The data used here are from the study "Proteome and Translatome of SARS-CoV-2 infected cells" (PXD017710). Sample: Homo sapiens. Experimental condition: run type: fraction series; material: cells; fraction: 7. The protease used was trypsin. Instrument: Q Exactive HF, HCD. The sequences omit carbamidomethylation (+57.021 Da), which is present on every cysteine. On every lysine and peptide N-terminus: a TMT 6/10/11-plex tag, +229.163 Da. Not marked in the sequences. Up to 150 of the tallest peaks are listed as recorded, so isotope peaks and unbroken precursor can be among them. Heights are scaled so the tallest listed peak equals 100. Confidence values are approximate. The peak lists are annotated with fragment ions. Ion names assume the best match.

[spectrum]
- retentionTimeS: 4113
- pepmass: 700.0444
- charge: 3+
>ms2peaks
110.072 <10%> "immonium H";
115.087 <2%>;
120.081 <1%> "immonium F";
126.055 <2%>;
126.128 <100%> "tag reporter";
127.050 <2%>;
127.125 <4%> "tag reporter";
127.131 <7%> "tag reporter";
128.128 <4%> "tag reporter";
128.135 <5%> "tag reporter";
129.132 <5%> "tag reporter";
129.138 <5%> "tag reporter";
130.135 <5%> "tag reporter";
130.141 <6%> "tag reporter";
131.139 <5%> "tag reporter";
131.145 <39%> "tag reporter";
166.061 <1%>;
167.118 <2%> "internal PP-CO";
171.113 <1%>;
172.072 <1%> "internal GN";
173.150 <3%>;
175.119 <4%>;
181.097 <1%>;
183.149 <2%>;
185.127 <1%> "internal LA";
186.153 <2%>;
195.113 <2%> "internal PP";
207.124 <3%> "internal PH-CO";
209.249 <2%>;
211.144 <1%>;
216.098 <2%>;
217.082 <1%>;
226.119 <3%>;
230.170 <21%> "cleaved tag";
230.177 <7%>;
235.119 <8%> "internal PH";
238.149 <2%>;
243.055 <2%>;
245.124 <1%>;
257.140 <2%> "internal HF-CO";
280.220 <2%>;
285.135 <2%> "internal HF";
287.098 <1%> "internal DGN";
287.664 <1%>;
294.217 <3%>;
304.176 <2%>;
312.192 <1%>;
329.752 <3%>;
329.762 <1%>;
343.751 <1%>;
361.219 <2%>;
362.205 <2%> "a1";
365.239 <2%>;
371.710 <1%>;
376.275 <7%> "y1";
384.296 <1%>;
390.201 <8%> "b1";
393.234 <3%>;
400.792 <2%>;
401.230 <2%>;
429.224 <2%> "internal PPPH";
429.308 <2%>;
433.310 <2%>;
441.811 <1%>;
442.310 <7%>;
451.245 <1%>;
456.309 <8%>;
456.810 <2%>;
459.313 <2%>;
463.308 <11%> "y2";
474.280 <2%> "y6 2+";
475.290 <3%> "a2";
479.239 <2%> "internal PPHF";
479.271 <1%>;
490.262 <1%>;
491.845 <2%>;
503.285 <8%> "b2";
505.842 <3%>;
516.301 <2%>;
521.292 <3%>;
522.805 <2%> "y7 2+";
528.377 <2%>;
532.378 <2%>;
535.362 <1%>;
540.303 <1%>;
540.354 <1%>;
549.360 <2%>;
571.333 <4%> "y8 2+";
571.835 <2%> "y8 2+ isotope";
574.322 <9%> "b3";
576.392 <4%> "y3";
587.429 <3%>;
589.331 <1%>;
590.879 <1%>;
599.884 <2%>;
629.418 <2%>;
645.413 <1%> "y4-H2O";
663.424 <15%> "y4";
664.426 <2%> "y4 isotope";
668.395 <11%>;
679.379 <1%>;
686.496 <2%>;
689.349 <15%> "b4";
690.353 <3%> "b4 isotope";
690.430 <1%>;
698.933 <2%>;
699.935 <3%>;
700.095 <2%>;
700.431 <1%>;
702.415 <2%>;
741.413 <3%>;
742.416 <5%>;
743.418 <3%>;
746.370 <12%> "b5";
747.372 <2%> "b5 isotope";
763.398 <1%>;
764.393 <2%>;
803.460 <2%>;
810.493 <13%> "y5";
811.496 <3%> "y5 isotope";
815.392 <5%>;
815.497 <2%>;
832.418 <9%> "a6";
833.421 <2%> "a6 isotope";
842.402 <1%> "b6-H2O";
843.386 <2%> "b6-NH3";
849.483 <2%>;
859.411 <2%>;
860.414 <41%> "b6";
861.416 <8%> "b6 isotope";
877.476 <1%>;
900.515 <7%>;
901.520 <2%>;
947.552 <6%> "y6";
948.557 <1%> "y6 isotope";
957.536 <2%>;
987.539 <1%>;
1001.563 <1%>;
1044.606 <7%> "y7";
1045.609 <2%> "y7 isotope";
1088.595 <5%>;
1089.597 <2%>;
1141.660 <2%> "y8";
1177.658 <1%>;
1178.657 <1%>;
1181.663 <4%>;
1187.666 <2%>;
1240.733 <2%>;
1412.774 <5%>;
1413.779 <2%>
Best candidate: CLADGNPPPHFSISK
ID confidence: 99%
Alternatives: none
Calculated monoisotopic mass: 2097.1083 Da
Error: +1.5 ppm
Matched intensity: 68%
Cleavages seen: 14 of 14
Source protein: Cell surface glycoprotein MUC18 (MCAM, P43121)
Protein positions: 272-286
Precursor neutral mass: 2097.111 Da
Residues whose order the peaks leave open: none
Apparently also in the isolation window: KVPQVSTPTLVEVSR/3 at m/z 700.09, with y1 175.12, y3 361.22, y4 490.26, y5 589.33, b2 686.50, y6 702.42, y7 803.46, y8 900.52, y9 1001.56, y10 1088.60, y11 1187.67, y13 1412.77